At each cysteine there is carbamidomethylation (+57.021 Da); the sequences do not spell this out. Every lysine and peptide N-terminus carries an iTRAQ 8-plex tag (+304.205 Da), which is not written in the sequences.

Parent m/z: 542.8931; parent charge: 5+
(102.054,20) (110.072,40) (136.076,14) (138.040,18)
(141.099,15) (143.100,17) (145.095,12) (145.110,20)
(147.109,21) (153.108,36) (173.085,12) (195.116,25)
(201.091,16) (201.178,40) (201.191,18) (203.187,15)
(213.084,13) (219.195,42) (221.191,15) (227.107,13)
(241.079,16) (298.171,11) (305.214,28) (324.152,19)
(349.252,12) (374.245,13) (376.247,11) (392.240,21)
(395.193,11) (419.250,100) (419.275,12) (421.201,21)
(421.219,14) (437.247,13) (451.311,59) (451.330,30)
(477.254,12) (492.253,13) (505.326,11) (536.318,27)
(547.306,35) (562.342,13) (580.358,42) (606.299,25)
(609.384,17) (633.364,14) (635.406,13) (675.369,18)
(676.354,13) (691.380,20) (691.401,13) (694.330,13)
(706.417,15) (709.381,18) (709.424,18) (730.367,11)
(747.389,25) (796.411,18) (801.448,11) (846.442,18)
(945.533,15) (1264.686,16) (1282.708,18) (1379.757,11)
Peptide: NQEAVVVTHVPPPEAEEEK (high, 99%)
Modifications: only the fixed ones
Molecular formula: C105[13C]14H192N30[15N]2O39
Error: -5.3 ppm
Measured neutral mass: 2709.429 Da
Residues the ladder does not order: V7-H9, P11-E17
Fragment assignments: 102.054 [E immonium], 110.072 [H immonium], 305.214 [cleaved tag], 324.152 [internal-PPE], 395.193 [internal-PPEA], 419.250 [b1], 437.247 [internal-VVTH], 451.311 [y1], 547.306 [b2], 562.342 [y2-H2O], 580.358 [y2], 676.354 [b3], 691.380 [b10²⁺], 691.401 [y3-H2O], 730.367 [b4-NH3], 747.389 [b4], 846.442 [b5], 945.533 [b6], 1264.686 [b9-H2O], 1282.708 [b9]

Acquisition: Taxonomy: Arachis hypogaea. Experimental condition: run type: fraction series; material: shell; extract: high-pH reversed-phase peptide fraction; itraq channels: mixed treatment conditions. Protein digestion was performed with trypsin. MS used: TripleTOF 5600.